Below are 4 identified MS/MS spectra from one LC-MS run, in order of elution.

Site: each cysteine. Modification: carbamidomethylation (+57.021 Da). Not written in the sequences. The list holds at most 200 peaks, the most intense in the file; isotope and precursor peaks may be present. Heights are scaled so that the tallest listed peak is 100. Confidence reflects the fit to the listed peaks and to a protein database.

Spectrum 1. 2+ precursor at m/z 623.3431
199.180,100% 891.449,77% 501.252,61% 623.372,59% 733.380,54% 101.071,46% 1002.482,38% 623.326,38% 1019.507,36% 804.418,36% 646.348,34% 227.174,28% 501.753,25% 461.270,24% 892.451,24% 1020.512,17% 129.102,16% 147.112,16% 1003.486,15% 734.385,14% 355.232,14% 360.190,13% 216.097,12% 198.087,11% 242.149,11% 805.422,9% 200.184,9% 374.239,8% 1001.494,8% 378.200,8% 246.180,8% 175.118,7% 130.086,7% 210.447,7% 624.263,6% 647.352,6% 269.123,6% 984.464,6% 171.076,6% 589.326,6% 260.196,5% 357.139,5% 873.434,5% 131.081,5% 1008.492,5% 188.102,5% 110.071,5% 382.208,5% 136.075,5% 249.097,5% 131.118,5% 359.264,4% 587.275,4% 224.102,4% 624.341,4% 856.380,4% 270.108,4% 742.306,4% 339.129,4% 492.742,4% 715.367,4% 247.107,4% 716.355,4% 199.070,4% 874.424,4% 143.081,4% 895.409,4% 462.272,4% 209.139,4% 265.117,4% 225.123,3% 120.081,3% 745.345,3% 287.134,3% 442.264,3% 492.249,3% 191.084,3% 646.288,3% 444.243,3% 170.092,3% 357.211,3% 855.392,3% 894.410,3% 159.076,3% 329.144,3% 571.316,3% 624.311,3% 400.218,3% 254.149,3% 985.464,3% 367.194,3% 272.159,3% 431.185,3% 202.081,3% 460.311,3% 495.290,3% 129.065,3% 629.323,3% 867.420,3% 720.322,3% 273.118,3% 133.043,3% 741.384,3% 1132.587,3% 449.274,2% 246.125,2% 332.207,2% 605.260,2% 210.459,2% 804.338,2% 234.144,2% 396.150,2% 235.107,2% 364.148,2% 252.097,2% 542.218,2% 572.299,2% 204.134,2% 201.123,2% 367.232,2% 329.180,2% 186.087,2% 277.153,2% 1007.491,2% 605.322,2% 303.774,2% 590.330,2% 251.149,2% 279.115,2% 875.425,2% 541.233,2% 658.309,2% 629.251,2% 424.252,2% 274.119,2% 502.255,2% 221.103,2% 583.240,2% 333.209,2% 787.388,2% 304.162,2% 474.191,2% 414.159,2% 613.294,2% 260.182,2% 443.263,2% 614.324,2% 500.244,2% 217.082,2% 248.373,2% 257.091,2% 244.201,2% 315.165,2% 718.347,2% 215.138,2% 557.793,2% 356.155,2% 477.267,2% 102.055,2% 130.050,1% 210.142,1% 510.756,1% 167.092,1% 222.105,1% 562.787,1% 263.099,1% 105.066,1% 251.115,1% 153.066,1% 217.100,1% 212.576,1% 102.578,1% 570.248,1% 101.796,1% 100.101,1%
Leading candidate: LIQSASGQSNLK
Assignment confidence: 99%
Lower-ranked matches: n/a
Fragment assignments: [(101.071, "Imm-Q"), (129.102, "y1-H2O"), (130.086, "y1-NH3"), (131.081, "int(SA-CO)"), (147.112, "y1"), (159.076, "int(SA)"), (186.087, "int(GQ)"), (188.102, "int(QS-CO)"), (198.087, "int(QS-H2O)"), (199.180, "a2"), (200.184, "a2+i"), (202.081, "int(SN)"), (216.097, "int(QS)"), (217.100, "int(QS)+i"), (227.174, "b2"), (242.149, "int(IQ)"), (260.196, "y2"), (269.123, "int(QSA-H2O)"), (273.118, "int(SGQ)"), (287.134, "int(QSA)"), (315.165, "y6-NH3^2"), (329.180, "int(IQS)"), (355.232, "b3"), (357.211, "y3-NH3"), (367.194, "y7^2"), (374.239, "y3"), (400.218, "int(IQSA)"), (424.252, "b4-H2O"), (442.264, "b4"), (443.263, "y4-H2O"), (444.243, "y4-NH3"), (461.270, "y4"), (462.272, "y4+i"), (495.290, "b5-H2O"), (501.252, "y10-H2O^2"), (501.753, "y10-H2O^2+i"), (502.255, "y10-H2O^2+2i"), (557.793, "y11-H2O^2"), (571.316, "y5-H2O"), (572.299, "y5-NH3"), (589.326, "y5"), (590.330, "y5+i"), (629.323, "y6-NH3"), (646.348, "y6"), (647.352, "y6+i"), (715.367, "y7-H2O"), (716.355, "y7-NH3"), (733.380, "y7"), (734.385, "y7+i"), (787.388, "y8-NH3"), (804.418, "y8"), (805.422, "y8+i"), (873.434, "y9-H2O"), (874.424, "y9-NH3"), (875.425, "y9-NH3+i"), (891.449, "y9"), (892.451, "y9+i"), (1001.494, "y10-H2O"), (1002.482, "y10-NH3"), (1003.486, "y10-NH3+i"), (1019.507, "y10"), (1020.512, "y10+i"), (1132.587, "y11")]

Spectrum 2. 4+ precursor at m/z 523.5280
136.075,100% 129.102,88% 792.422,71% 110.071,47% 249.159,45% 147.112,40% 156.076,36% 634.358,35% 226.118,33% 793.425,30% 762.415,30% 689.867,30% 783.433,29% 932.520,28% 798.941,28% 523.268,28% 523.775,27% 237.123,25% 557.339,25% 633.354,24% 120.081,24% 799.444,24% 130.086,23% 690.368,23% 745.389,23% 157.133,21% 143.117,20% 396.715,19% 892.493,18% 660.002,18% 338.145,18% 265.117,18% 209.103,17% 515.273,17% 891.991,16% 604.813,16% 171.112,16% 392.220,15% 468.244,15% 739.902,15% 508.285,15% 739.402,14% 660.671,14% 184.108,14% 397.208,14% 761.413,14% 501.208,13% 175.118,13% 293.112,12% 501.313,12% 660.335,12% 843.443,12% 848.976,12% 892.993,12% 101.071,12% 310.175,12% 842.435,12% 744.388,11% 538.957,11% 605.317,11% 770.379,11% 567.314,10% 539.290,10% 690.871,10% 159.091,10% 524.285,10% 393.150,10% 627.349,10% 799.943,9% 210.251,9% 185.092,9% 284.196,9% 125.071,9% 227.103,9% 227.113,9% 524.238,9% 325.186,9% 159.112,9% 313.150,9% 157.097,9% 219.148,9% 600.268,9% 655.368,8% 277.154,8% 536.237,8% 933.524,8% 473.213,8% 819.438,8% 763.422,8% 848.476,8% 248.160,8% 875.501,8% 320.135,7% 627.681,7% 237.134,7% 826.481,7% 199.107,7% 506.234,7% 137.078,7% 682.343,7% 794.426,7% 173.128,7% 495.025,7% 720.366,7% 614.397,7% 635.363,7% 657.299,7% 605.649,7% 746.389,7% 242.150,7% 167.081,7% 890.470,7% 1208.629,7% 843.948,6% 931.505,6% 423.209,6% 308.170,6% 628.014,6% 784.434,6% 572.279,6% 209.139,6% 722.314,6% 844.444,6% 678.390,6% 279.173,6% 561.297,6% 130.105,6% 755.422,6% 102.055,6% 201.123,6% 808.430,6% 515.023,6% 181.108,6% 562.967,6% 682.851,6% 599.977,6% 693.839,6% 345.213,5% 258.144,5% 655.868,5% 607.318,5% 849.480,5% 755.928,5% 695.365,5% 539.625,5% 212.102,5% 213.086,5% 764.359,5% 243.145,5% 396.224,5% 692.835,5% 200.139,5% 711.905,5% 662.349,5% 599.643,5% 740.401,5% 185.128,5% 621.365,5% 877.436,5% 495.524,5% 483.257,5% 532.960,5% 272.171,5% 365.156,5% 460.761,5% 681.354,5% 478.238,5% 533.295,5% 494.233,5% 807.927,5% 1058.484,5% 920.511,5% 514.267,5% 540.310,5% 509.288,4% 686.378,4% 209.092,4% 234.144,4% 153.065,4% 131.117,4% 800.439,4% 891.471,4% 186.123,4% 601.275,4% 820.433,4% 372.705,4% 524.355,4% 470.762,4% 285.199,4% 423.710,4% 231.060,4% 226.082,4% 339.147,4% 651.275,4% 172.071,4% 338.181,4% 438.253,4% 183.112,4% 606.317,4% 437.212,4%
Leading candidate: IYEAHVGISSNKPQVASYK
Assignment confidence: 99%
Lower-ranked matches: n/a
Fragment assignments: [(101.071, "Imm-Q"), (102.055, "Imm-E"), (110.071, "Imm-H"), (129.102, "y1-H2O"), (130.086, "y1-NH3"), (130.105, "y1-H2O+i"), (136.075, "Imm-Y"), (137.078, "Imm-Y+i"), (147.112, "y1"), (199.107, "y3^2"), (249.159, "a2"), (258.144, "int(GIS)"), (277.154, "b2"), (308.170, "int(AHV)"), (310.175, "y2"), (320.135, "int(EAH-H2O)"), (325.186, "int(PQV)"), (338.145, "int(EAH)"), (339.147, "int(EAH)+i"), (396.224, "int(PQVA)"), (396.715, "y7^2"), (397.208, "y3"), (437.212, "int(EAHV)"), (460.761, "y8^2"), (468.244, "y4"), (483.257, "int(PQVAS)"), (501.208, "int(YEAH)"), (538.957, "y15^3"), (539.290, "y15^3+i"), (539.625, "y15^3+2i"), (561.297, "y10^2"), (567.314, "y5"), (604.813, "y11^2"), (605.317, "y11^2+i"), (660.002, "y18^3"), (660.335, "y18^3+i"), (660.671, "y18^3+2i"), (681.354, "y13-NH3^2"), (689.867, "y13^2"), (690.368, "y13^2+i"), (690.871, "y13^2+2i"), (695.365, "y6"), (739.402, "y14^2"), (739.902, "y14^2+i"), (740.401, "y14^2+2i"), (770.379, "b7"), (792.422, "y7"), (793.425, "y7+i"), (794.426, "y7+2i"), (807.927, "y15^2"), (808.430, "y15^2+i"), (843.443, "y16^2"), (843.948, "y16^2+i"), (844.444, "y16^2+2i"), (920.511, "y8"), (1208.629, "y11")]

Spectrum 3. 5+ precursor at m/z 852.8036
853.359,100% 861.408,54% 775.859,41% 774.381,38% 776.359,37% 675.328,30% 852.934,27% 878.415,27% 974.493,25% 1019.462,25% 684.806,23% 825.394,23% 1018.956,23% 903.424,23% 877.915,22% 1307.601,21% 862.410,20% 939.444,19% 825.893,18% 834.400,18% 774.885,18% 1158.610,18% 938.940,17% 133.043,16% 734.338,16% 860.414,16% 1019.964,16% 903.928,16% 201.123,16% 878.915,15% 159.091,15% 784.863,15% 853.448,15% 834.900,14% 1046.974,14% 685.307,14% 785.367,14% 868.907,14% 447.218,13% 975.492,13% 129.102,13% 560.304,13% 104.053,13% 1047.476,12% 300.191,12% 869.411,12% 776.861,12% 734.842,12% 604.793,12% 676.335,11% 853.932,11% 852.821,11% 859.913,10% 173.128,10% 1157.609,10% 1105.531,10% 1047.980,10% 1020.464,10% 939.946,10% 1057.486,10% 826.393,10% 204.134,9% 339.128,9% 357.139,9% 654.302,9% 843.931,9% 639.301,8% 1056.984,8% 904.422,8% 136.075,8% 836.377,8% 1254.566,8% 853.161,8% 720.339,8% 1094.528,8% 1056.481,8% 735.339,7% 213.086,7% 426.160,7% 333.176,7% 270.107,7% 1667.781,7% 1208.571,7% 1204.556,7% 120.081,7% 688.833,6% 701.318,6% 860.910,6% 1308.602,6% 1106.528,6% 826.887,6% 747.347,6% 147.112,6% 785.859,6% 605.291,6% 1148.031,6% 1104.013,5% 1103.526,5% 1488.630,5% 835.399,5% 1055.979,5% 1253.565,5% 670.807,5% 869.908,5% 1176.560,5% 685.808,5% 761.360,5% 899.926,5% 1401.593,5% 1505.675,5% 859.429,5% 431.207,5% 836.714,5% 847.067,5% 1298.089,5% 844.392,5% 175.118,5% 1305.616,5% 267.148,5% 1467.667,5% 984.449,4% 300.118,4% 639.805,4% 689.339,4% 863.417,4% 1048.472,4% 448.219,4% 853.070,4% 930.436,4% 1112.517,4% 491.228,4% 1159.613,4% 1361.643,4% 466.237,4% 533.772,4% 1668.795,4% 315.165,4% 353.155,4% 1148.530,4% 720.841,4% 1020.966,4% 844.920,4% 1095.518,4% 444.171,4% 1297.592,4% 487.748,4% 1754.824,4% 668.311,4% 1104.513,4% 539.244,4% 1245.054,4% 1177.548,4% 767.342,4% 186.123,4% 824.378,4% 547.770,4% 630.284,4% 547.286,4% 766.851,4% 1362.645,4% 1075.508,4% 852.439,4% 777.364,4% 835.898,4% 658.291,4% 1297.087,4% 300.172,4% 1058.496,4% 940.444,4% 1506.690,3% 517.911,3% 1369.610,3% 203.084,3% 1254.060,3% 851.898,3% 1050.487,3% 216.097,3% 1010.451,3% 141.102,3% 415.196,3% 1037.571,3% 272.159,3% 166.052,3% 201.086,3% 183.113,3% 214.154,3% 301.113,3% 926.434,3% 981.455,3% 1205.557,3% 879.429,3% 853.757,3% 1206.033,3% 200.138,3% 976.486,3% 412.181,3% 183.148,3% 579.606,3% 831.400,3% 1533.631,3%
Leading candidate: TNHIGHTGYLNCVTVSPDGSLCASGGKDGQAMLWDLNEGK
Assignment confidence: 90%
Lower-ranked matches: n/a
Fragment assignments: [(104.053, "Imm-M"), (129.102, "y1-H2O"), (133.043, "Imm-C(cam)"), (136.075, "Imm-Y"), (147.112, "y1"), (159.091, "Imm-W"), (173.128, "int(VT-CO)"), (183.113, "int(VT-H2O)"), (186.123, "y2-H2O"), (201.123, "int(VT)"), (203.084, "int(AM)"), (204.134, "y2"), (213.086, "int(PD)"), (216.097, "b2"), (270.107, "int(PDG)"), (300.118, "int(SPD)"), (300.191, "int(VTV)"), (301.113, "int(DGQ)"), (315.165, "y3-H2O"), (333.176, "y3"), (353.155, "b3"), (357.139, "int(SPDG)"), (415.196, "int(LWD)"), (431.207, "y7^2"), (447.218, "y4"), (448.219, "int(GYLN)"), (466.237, "b4"), (487.748, "y8^2"), (491.228, "b9^2"), (547.770, "b10^2"), (560.304, "y5"), (604.793, "b11^2"), (605.291, "b11^2+i"), (675.328, "y6"), (676.335, "y6+i"), (684.806, "b12^2"), (685.307, "b12^2+i"), (685.808, "b12^2+2i"), (734.338, "b13^2"), (734.842, "b13^2+i"), (735.339, "b13^2+2i"), (761.360, "b7"), (775.859, "b14-H2O^2"), (776.359, "b14-H2O^2+i"), (776.861, "b14-H2O^2+2i"), (777.364, "b14-H2O^2+3i"), (784.863, "b14^2"), (785.367, "b14^2+i"), (825.394, "b15-H2O^2"), (825.893, "b15-H2O^2+i"), (826.393, "b15-H2O^2+2i"), (831.400, "y15^2"), (834.400, "b15^2"), (834.900, "b15^2+i"), (835.399, "b15^2+2i"), (835.898, "b15^2+3i"), (859.913, "y16^2"), (860.414, "y16^2+i"), (860.910, "y16^2+2i"), (861.408, "y7"), (862.410, "y7+i"), (863.417, "y7+2i"), (868.907, "b16-H2O^2"), (869.411, "b16-H2O^2+i"), (869.908, "b16-H2O^2+2i"), (877.915, "b16^2"), (878.415, "b16^2+i"), (878.915, "b16^2+2i"), (903.424, "y17^2"), (903.928, "y17^2+i"), (904.422, "y17^2+2i"), (926.434, "b17^2"), (930.436, "y18-NH3^2"), (938.940, "y18^2"), (939.444, "y18^2+i"), (939.946, "y18^2+2i"), (940.444, "y18^2+3i"), (974.493, "y8"), (975.492, "y8+i"), (981.455, "b9"), (1010.451, "y19-NH3^2"), (1018.956, "y19^2"), (1019.462, "y19^2+i"), (1019.964, "y19^2+2i"), (1020.464, "y19^2+3i"), (1046.974, "b20-H2O^2"), (1047.476, "b20-H2O^2+i"), (1047.980, "b20-H2O^2+2i"), (1048.472, "b20-H2O^2+3i"), (1055.979, "b20^2"), (1056.481, "b20^2+i"), (1056.984, "b20^2+2i"), (1057.486, "b20^2+3i"), (1075.508, "y20^2"), (1094.528, "b10"), (1103.526, "b21-H2O^2"), (1104.013, "b21-NH3^2"), (1104.513, "b21-NH3^2+i"), (1105.531, "y9"), (1106.528, "y9+i"), (1112.517, "b21^2"), (1176.560, "y10"), (1208.571, "b11"), (1245.054, "y24-NH3^2"), (1253.565, "y24^2"), (1254.060, "y24^2+i"), (1254.566, "y24^2+2i"), (1297.087, "y25^2"), (1297.592, "y25^2+i"), (1298.089, "y25^2+2i"), (1361.643, "y12"), (1362.645, "y12+i"), (1467.667, "b13"), (1667.781, "b15"), (1668.795, "b15+i"), (1754.824, "b16")]

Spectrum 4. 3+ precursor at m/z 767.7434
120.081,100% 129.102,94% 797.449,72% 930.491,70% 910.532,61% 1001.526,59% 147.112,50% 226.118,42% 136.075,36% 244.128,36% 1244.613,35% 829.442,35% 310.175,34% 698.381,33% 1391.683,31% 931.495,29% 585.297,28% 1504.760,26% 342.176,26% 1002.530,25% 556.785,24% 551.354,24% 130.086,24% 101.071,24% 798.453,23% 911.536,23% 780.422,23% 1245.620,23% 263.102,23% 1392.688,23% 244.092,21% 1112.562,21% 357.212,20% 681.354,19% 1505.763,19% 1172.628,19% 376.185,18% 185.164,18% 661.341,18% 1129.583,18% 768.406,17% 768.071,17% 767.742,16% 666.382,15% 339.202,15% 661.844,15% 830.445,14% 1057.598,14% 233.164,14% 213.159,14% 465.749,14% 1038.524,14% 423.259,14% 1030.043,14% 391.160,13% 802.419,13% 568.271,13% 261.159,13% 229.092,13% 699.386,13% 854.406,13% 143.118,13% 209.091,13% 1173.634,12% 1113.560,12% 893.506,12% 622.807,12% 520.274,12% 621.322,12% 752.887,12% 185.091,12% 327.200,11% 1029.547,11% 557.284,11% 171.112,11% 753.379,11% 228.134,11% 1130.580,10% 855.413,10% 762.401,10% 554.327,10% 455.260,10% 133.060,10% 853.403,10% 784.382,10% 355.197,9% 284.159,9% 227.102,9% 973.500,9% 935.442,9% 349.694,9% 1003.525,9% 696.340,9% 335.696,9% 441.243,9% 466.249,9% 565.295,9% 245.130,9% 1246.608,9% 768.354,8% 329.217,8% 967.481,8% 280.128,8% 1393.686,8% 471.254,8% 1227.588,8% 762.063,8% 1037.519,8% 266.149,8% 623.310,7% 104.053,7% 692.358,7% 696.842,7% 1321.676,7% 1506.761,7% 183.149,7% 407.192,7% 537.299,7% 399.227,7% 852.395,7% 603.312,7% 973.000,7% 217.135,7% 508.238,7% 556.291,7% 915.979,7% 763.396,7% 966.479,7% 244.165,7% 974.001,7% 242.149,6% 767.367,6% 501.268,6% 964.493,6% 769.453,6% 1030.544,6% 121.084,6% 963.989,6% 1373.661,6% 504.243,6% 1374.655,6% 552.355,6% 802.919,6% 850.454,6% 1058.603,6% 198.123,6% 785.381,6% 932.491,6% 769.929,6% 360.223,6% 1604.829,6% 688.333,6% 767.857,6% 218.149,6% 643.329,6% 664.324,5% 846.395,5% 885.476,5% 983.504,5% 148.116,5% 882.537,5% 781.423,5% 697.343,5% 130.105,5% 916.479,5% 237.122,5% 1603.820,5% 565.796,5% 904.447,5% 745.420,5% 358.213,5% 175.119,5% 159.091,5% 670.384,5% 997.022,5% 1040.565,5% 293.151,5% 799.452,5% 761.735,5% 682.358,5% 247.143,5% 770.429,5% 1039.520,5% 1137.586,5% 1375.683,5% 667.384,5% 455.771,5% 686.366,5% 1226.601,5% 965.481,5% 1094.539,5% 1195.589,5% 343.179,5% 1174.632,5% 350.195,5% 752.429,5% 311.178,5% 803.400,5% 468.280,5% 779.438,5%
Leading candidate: DKLNNLVLFDQATYDKLYK
Assignment confidence: 99%
Lower-ranked matches: n/a
Fragment assignments: [(101.071, "Imm-Q"), (120.081, "Imm-F"), (121.084, "Imm-F+i"), (129.102, "y1-H2O"), (130.086, "y1-NH3"), (130.105, "y1-H2O+i"), (136.075, "Imm-Y"), (147.112, "y1"), (148.116, "y1+i"), (185.164, "int(LV-CO)"), (213.159, "int(LV)"), (226.118, "b2-H2O"), (227.102, "b2-NH3"), (228.134, "int(LN)"), (229.092, "int(NN)"), (233.164, "int(LF-CO)"), (244.092, "int(DQ)"), (244.128, "b2"), (245.130, "b2+i"), (261.159, "int(LF)"), (263.102, "int(FD)"), (293.151, "b5^2"), (310.175, "y2"), (311.178, "y2+i"), (327.200, "int(NLV)"), (329.217, "a3"), (339.202, "b3-H2O"), (342.176, "int(LNN)"), (343.179, "int(LNN)+i"), (349.694, "b6^2"), (350.195, "b6^2+i"), (357.212, "b3"), (358.213, "b3+i"), (376.185, "int(LFD)"), (391.160, "int(FDQ)"), (399.227, "b7^2"), (407.192, "int(YDK)"), (423.259, "y3"), (441.243, "int(NNLV)"), (455.260, "int(LNNL)"), (455.771, "b8^2"), (465.749, "y7^2"), (466.249, "y7^2+i"), (471.254, "b4"), (501.268, "y8^2"), (504.243, "int(LFDQ)"), (508.238, "int(TYDK)"), (520.274, "int(YDKL)"), (551.354, "y4"), (552.355, "y4+i"), (556.291, "y9-H2O^2"), (556.785, "y9-NH3^2"), (557.284, "y9-NH3^2+i"), (565.295, "y9^2"), (565.796, "y9^2+i"), (568.271, "b5-NH3"), (585.297, "b5"), (622.807, "y10^2"), (623.310, "y10^2+i"), (666.382, "y5"), (667.384, "y5+i"), (670.384, "a6"), (681.354, "b6-NH3"), (682.358, "b6-NH3+i"), (686.366, "b12^2"), (696.340, "y11^2"), (696.842, "y11^2+i"), (697.343, "y11^2+2i"), (698.381, "b6"), (699.386, "b6+i"), (752.887, "y12^2"), (761.735, "precursor-H2O^3"), (762.063, "precursor-NH3^3"), (762.401, "precursor-NH3^3+i"), (767.742, "precursor^3"), (768.071, "precursor^3+i"), (768.406, "precursor^3+2i"), (769.453, "a7"), (779.438, "b7-H2O"), (780.422, "b7-NH3"), (781.423, "b7-NH3+i"), (797.449, "b7"), (798.453, "b7+i"), (799.452, "b7+2i"), (802.419, "y13^2"), (802.919, "y13^2+i"), (829.442, "y6"), (830.445, "y6+i"), (850.454, "y14-NH3^2"), (882.537, "a8"), (893.506, "b8-NH3"), (910.532, "b8"), (911.536, "b8+i"), (915.979, "y15^2"), (916.479, "y15^2+i"), (930.491, "y7"), (931.495, "y7+i"), (932.491, "y7+2i"), (973.000, "y16^2"), (973.500, "y16^2+i"), (974.001, "y16^2+2i"), (1001.526, "y8"), (1002.530, "y8+i"), (1003.525, "y8+2i"), (1029.547, "y17^2"), (1030.043, "y17^2+i"), (1030.544, "y17^2+2i"), (1040.565, "b9-NH3"), (1057.598, "b9"), (1058.603, "b9+i"), (1112.562, "y9-NH3"), (1113.560, "y9-NH3+i"), (1129.583, "y9"), (1130.580, "y9+i"), (1172.628, "b10"), (1173.634, "b10+i"), (1174.632, "b10+2i"), (1226.601, "y10-H2O"), (1227.588, "y10-NH3"), (1244.613, "y10"), (1245.620, "y10+i"), (1373.661, "y11-H2O"), (1374.655, "y11-H2O+i"), (1391.683, "y11"), (1392.688, "y11+i"), (1393.686, "y11+2i"), (1504.760, "y12"), (1505.763, "y12+i"), (1506.761, "y12+2i"), (1603.820, "y13"), (1604.829, "y13+i")]

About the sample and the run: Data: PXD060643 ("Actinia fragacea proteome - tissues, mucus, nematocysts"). Organism of origin: Actinia fragacea. Sample details: material: nematocysts; extract: SDT buffer protein extract, trypsin digest. The peptides result from digestion with trypsin. Instrument = Q Exactive HF.